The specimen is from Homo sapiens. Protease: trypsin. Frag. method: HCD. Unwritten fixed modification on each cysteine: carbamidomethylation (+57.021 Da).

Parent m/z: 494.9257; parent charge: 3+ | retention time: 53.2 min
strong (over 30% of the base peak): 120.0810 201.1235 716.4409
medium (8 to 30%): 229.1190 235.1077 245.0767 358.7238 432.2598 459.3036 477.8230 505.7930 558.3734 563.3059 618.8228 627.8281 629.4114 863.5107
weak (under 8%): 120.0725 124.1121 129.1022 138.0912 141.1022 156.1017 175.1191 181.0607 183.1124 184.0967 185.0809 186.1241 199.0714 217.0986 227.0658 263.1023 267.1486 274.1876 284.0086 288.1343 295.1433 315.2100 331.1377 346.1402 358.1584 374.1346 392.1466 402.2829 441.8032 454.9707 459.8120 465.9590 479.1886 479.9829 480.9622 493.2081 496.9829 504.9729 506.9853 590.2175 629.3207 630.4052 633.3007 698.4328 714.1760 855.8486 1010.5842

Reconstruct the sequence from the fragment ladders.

The precursor has m/z 494.9257 and charge 3+, which gives a neutral mass of 1481.755 Da.

y ladder, starting at 19.018 for water plus a proton, read from the C-terminus:
y1 175.1191: +156.1013 = R
y2 274.1876: +99.0685 = V
y3 402.2829: +128.0953 = K
y4 459.3036: +57.0207 = G
y5 558.3734: +99.0698 = V
y6 629.4114: +71.0380 = A
y7 716.4409: +87.0295 = S
y8 863.5107: +147.0698 = F
y9 1010.5842: +147.0735 = F
From the last y ion to the intact peptide (MH+): 472.18 = residues left unassigned

The b-ion series, read from the N-terminus, with a start of 1.007 (one proton):
b2 229.1190: +228.1117 = possibly D + L/I, or E + V, or M + P (order not shown)
b3 358.1584: +129.0394 = E

b 358.1584 plus y 1010.5842 differs from the neutral mass plus two protons by 115.03 = D

Putting the steps together: <228.1117>EDFFSAVGKVR. This is not a full sequence.

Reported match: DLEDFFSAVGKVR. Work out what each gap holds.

DL weighs 228.111, for the gap of 228.1117.
Whole peptide: calculated 1481.751 Da, measured 1481.755.

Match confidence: 99%
Fragment assignments: y1 (175.1191); y2 (274.1876); y3 (402.2829); y4 (459.3036); y5 (558.3734); y6 (629.4114); y6 2+ (315.2100); y7 (716.4409); y7 2+ (358.7238); y8 (863.5107); y8 2+ (432.2598); y9 (1010.5842); y9 2+ (505.7930); y10 2+ (563.3059); y11 2+ (627.8281); b2 (229.1190); b3 (358.1584); y7-H2O (698.4328); y11-H2O 2+ (618.8228); a2 (201.1235); internal-GK (186.1241); internal-FS-H2O (217.0986); internal-ED-H2O (227.0658); internal-FS (235.1077); internal-ED (245.0767); internal-DF (263.1023); internal-FF-CO (267.1486); internal-FF (295.1433); internal-EDF-H2O (374.1346); internal-EDF (392.1466); imm F (120.0810)